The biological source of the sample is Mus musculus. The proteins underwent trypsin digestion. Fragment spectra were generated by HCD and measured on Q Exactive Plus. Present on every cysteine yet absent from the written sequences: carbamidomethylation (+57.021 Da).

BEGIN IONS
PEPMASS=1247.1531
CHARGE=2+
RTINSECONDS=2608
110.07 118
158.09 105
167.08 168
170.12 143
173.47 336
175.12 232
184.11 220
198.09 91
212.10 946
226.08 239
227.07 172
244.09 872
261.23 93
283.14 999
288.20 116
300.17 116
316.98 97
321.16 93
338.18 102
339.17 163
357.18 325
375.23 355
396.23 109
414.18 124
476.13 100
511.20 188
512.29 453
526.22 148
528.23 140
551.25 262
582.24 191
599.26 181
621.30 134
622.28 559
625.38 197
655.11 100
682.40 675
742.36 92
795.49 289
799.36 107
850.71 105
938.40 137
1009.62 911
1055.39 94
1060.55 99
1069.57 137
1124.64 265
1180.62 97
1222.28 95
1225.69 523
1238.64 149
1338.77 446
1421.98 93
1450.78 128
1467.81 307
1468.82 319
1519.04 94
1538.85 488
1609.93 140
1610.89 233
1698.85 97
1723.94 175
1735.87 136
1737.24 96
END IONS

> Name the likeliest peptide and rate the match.
* QDLPNAMNAAEITDK(+86.04)LGLHSLR, probability 0.90

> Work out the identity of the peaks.
175.12: y1+
288.20: y2+
375.23: y3+
512.29: y4+
625.38: y5+
682.40: y6+
795.49: y7+
1009.62: y8+
1124.64: y9+
1225.69: y10+
1338.77: y11+
1467.81: y12+
1538.85: y13+
1723.94: y15+
244.09: b2+
357.18: b3+
158.09: y1-NH3+
1450.78: y12-NH3+
1060.55: y19-NH3++
226.08: b2-H2O+
227.07: b2-NH3+
339.17: b3-H2O+
551.25: b5-NH3+
621.30: b6-H2O+
622.28: b6-NH3+
938.40: b9-NH3+
1238.64: p-NH3++
184.11: int(PN-CO)
212.10: int(PN)
283.14: int(PNA)
338.18: int(LHS)
528.23: int(PNAMN)
599.26: int(PNAMNA)
110.07: H immonium
1468.82: y12+ isotope